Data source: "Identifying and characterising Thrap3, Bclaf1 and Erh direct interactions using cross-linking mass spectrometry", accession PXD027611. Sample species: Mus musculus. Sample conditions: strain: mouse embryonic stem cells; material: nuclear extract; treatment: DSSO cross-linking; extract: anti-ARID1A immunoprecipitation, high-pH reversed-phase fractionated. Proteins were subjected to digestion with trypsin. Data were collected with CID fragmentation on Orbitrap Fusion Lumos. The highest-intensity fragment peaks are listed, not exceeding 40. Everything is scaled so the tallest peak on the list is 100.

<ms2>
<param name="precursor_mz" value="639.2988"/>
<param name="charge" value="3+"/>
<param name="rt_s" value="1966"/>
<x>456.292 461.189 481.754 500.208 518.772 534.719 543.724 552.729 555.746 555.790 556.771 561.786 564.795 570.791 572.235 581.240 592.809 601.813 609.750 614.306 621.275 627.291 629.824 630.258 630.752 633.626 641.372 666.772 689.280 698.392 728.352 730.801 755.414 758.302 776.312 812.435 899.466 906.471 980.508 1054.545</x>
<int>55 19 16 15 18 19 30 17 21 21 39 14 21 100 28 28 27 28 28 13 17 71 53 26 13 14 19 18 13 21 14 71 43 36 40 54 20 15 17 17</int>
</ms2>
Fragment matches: 456.29 (y4) | 641.37 (y6 +GQ) | 698.39 (y7 +G) | 755.41 (y8 +G) | 812.44 (y9 +G) | 899.47 (y10 +S) | 570.79 (y13^2 +PGS) | 614.31 (y14^2 +S) | 728.35 (y16^2 +PM) | 461.19 (b4) | 689.28 (b6 +PM) | 776.31 (b7 +S) | 552.73 (b11^2) | 581.24 (b12^2 +G) | 609.75 (b13^2 +G) | 666.77 (b15^2 +GG) | 730.80 (b16^2 +Q) | 561.79 (y13-H2O^2) | 758.30 (b7-H2O) | 500.21 (b10-H2O^2) | 543.72 (b11-H2O^2) | 572.24 (b12-H2O^2) | 633.63 (parent-NH3^3)
Top candidate: [+27.9949]-SHHAPMSPGSSGGGGQPLAR (0.65) or S[+27.9949]HHAPMSPGSSGGGGQPLAR (0.10)
Positional isomers that this scan does not fully resolve.
Precursor neutral mass: 1914.875 Da